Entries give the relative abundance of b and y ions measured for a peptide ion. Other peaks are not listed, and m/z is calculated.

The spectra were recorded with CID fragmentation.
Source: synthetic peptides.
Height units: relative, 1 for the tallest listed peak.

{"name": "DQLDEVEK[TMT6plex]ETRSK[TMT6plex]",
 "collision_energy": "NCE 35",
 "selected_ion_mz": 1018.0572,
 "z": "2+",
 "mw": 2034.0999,
 "mz": [376.276,463.308,601.246,619.409,658.333,720.457,829.357,830.423,960.544,1315.658,1335.800,1416.706,1434.868,1563.911,1572.807,1659.839,1678.938],
 "intensity": [0.13,0.26,0.13,0.01,0.04,1.00,0.01,0.02,0.01,0.61,0.03,0.01,0.08,0.02,0.05,0.05,0.03],
 "label": ["y1","y2","b5","y3","b9 2+","y4","b7","b12 2+","y12 2+","b9","y7","b10","y8","y9","b11","b12","y10"]}

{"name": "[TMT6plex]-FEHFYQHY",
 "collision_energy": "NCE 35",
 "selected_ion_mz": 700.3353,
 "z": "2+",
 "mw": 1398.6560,
 "mz": [319.140,377.239,395.708,447.199,477.240,506.281,541.269,609.798,610.262,643.340,757.330,790.409,894.389,953.472,1023.432,1081.530],
 "intensity": [0.24,0.05,0.04,0.04,0.07,0.12,0.34,1.00,0.49,0.16,0.06,0.22,0.06,0.35,0.03,0.88],
 "label": ["y2","b1","b4 2+","y3","b5 2+","b2","b6 2+","b7 2+","y4","b3","y5","b4","y6","b5","y7","b6"]}

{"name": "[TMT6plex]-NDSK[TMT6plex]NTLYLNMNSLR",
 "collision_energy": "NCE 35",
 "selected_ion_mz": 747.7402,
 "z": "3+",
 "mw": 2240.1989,
 "mz": [288.203,344.213,375.235,452.269,459.240,489.278,505.758,509.290,546.272,559.814,562.300,612.824,616.356,620.318,697.888,734.361,754.430,811.451,847.445,848.474,876.971,891.990,933.993,949.504,977.509,1010.509,1017.573,1034.051,1118.621,1123.593,1224.641,1231.705,1338.683,1394.768],
 "intensity": [0.02,0.08,0.04,0.06,0.39,0.04,0.02,0.07,0.07,0.22,0.08,0.04,0.35,0.18,0.39,0.19,0.10,0.25,0.21,0.14,0.12,1.00,0.11,0.15,0.09,0.30,0.04,0.28,0.04,0.08,0.03,0.02,0.13,0.01],
 "label": ["y2","b1","y3","b4 2+","b2","y4","y8 2+","b5 2+","b3","b6 2+","y9 2+","y10 2+","b7 2+","y5","b8 2+","y6","b9 2+","b10 2+","y7","y12 2+","b11 2+","y13 2+","b12 2+","y14 2+","b13 2+","y8","b5","b14 2+","b6","y9","y10","b7","y11","b8"]}

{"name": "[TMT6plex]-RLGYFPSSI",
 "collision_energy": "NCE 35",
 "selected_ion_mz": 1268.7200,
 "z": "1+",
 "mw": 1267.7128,
 "mz": [386.271,403.219,499.355,550.287,556.377,713.350,719.440,770.372,866.509,883.456,963.561,1050.593,1137.625],
 "intensity": [0.15,0.10,0.07,0.06,0.05,0.01,0.25,0.01,0.76,0.09,0.06,0.31,1.00],
 "label": ["b1","y4","b2","y5","b3","y6","b4","y7","b5","y8","b6","b7","b8"]}

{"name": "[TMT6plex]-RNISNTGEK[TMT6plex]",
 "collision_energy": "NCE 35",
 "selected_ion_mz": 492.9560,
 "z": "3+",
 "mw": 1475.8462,
 "mz": [188.642,193.639,250.661,307.203,332.197,350.719,376.276,386.271,389.219,407.740,432.735,458.264,486.775,500.314,505.318,546.298,551.296,562.340,613.398,663.387,700.430,777.430,814.473,864.462,915.521,977.547,1091.589,1101.585],
 "intensity": [0.02,0.03,0.11,0.05,0.03,0.12,0.58,0.08,0.02,0.25,0.04,0.29,1.00,0.03,0.23,0.03,0.31,0.71,0.05,0.29,0.04,0.09,0.04,0.05,0.01,0.02,0.01,0.03],
 "label": ["y1 2+","b1 2+","b2 2+","b3 2+","y4 2+","b4 2+","y1","b1","y5 2+","b5 2+","y6 2+","b6 2+","b7 2+","b2","y2","y8 2+","b8 2+","y3","b3","y4","b4","y5","b5","y6","b6","y7","y8","b8"]}

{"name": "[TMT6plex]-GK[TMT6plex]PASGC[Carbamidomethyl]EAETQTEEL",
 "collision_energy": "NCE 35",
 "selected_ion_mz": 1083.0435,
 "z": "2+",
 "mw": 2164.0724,
 "mz": [491.235,619.293,623.337,644.450,658.855,720.341,723.377,773.900,812.539,837.930,849.384,888.454,899.571,920.421,939.951,952.975,956.593,1017.496,1049.463,1116.624,1209.494,1245.666,1316.703,1445.746,1521.637,1546.794,1674.852],
 "intensity": [0.02,0.01,0.07,0.16,0.10,0.02,0.29,0.23,0.09,0.31,0.01,0.13,0.03,0.02,0.01,0.60,0.06,1.00,0.04,0.02,0.02,0.13,0.11,0.22,0.09,0.06,0.05],
 "label": ["y4","y5","b8 2+","b2","b9 2+","y6","b10 2+","b11 2+","b4","b12 2+","y7","b13 2+","b5","y8","y15 2+","b14 2+","b6","b15 2+","y9","b7","y10","b8","b9","b10","y14","b11","b12"]}

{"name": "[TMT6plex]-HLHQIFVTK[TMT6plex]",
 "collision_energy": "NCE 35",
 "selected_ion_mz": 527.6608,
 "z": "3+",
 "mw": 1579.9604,
 "mz": [309.190,362.234,367.229,373.219,376.276,418.776,429.761,477.323,480.313,482.805,503.295,551.335,552.829,576.392,603.353,617.372,723.460,745.431,836.544,858.515],
 "intensity": [0.09,0.02,0.05,0.75,0.28,0.02,1.00,0.59,0.13,0.03,0.80,0.03,0.39,0.40,0.15,0.23,0.59,0.03,0.13,0.02],
 "label": ["b3 2+","y4 2+","b1","b4 2+","y1","y5 2+","b5 2+","y2","b2","y6 2+","b6 2+","y7 2+","b7 2+","y3","b8 2+","b3","y4","b4","y5","b5"]}

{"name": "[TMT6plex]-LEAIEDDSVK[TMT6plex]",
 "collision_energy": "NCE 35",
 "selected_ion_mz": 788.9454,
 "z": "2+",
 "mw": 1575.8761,
 "mz": [343.254,376.276,396.719,461.240,472.297,475.344,517.782,543.334,553.301,562.376,617.822,656.418,677.403,792.430,900.488,921.473,1015.515,1034.557,1102.547,1105.594,1201.615,1234.636],
 "intensity": [0.20,0.74,0.03,0.06,0.38,0.24,0.07,0.38,0.19,1.00,0.12,0.38,0.63,0.10,0.66,0.38,0.87,0.30,0.11,0.83,0.21,0.20],
 "label": ["b1","y1","y5 2+","y6 2+","b2","y2","y7 2+","b3","y8 2+","y3","y9 2+","b4","y4","y5","b6","y6","b7","y7","b8","y8","b9","y9"]}

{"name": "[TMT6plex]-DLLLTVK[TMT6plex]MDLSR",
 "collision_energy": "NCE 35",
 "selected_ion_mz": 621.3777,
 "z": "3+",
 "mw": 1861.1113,
 "mz": [175.119,245.635,345.197,375.235,458.281,489.784,490.262,539.318,571.365,589.842,621.302,646.384,684.449,686.936,702.926,744.449,759.468,785.497,800.991,844.507,884.565,978.560],
 "intensity": [0.01,0.02,0.09,0.28,0.06,0.04,0.11,0.06,0.12,0.05,0.02,0.05,0.06,0.05,0.04,1.00,0.14,0.04,0.10,0.16,0.01,0.02],
 "label": ["y1","y4 2+","b1","y3","b2","y6 2+","y4","y7 2+","b3","y8 2+","y5","y9 2+","b4","b8 2+","y10 2+","b9 2+","y11 2+","b5","b10 2+","b11 2+","b6","y6"]}

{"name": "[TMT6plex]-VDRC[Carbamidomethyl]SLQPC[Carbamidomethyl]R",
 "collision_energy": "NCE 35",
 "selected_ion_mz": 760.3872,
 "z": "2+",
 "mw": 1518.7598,
 "mz": [329.239,335.150,432.202,444.266,538.758,544.790,560.261,593.316,596.271,600.367,673.345,760.377,847.429,920.408,960.513,1076.509,1088.572,1185.625,1345.655],
 "intensity": [0.04,0.01,0.18,0.46,1.00,0.11,0.04,0.05,0.05,0.09,0.24,0.01,0.03,0.23,0.09,0.22,0.35,0.01,0.08],
 "label": ["b1","y2","y3","b2","y8 2+","b7 2+","y4","b8 2+","y9 2+","b3","y5","y6","b5","y7","b6","y8","b7","b8","b9"]}

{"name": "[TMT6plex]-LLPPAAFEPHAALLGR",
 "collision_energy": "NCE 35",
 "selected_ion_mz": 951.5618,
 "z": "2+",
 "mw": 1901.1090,
 "mz": [343.254,456.338,458.309,529.346,553.391,591.325,600.383,651.874,675.370,687.393,721.481,722.911,723.896,737.442,779.453,780.438,792.518,834.494,835.995,864.506,939.586,963.537,1068.629,1110.605,1181.643,1252.680,1302.741,1349.732,1373.778,1444.815,1446.785,1559.869,1728.005],
 "intensity": [0.20,0.43,0.02,0.02,0.02,0.01,0.03,0.01,0.04,0.02,0.03,0.05,0.53,0.01,0.03,0.04,0.03,0.27,0.09,0.01,0.01,0.04,0.11,0.08,0.06,0.05,0.01,0.13,0.01,0.01,1.00,0.12,0.01],
 "label": ["b1","b2","y4","y5","b3","y11 2+","y6","b10 2+","y13 2+","b11 2+","b5","b12 2+","y14 2+","y7","b13 2+","y15 2+","b6","y8","b14 2+","b15 2+","b7","y9","b8","y10","y11","y12","b10","y13","b11","b12","y14","y15","b15"]}